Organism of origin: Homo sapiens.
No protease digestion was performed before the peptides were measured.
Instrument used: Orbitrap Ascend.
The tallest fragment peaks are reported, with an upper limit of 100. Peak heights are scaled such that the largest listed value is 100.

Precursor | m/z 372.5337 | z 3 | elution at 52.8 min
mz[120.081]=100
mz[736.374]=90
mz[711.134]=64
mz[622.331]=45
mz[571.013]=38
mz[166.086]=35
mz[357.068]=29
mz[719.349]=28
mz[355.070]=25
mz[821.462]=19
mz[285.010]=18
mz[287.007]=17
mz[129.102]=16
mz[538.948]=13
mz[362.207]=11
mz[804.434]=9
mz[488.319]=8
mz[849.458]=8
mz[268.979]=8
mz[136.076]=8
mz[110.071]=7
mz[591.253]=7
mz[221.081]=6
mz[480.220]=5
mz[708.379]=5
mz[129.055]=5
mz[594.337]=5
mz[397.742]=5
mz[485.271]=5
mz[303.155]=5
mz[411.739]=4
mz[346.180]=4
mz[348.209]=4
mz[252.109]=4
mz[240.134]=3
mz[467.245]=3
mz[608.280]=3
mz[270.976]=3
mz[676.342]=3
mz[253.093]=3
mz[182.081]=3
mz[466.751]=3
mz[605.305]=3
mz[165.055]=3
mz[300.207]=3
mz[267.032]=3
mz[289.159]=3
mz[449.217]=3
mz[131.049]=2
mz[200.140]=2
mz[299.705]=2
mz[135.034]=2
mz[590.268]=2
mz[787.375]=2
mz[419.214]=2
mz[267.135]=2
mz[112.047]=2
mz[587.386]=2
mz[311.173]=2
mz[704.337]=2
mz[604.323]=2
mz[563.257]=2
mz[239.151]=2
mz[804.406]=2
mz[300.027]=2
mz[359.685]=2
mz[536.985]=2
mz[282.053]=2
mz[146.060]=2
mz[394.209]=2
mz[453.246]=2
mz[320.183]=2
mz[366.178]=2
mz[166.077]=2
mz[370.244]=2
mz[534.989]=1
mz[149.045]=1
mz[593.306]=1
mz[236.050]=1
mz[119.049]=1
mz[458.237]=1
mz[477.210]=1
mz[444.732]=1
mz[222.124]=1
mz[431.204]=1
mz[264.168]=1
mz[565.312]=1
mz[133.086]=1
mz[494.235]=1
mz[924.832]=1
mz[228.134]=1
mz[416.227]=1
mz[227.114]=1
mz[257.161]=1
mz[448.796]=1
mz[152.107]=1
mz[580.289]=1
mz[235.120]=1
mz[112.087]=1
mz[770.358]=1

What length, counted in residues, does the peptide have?
Peptide length = 9 residues.

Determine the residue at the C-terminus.
Phenylalanine, i.e. F.

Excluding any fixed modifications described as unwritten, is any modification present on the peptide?
Nope.

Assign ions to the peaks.
  110.071 imm(H)
  120.081 b2-H2O++
  166.086 y1
  200.140 internal-NL-CO
  228.134 internal-NL
  239.151 b2-H2O
  240.134 b2-NH3
  252.109 internal-HN
  253.093 internal-DH
  257.161 b2
  267.135 y2
  303.155 b5-NH3++
  359.685 b6-H2O++
  362.207 y3-H2O
  366.178 internal-LDH
  370.244 b3
  416.227 b7-H2O++
  466.751 b8-H2O++
  467.245 b8-NH3++
  480.220 internal-LDHN
  485.271 b4
  494.235 internal-QLDH
  594.337 a5
  604.323 b5-H2O
  605.305 b5-NH3
  622.331 b5
  708.379 a6
  719.349 b6-NH3
  736.374 b6
  821.462 a7
  849.458 b7

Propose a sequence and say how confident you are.
KQLDHNLTF
Estimated probability: 0.99

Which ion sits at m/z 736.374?
That's b6 at m/z 736.374, in other words the first 6 residues (KQLDHN), charge 1+.

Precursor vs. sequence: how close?
That is an error of +1.9 ppm, since the calculated m/z is 372.5330.

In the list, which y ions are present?
y1 and y2.

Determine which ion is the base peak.
The identity of the m/z 120.081 peak is b2-H2O++: the first 2 residues (KQ), charge 2+ after loss of water.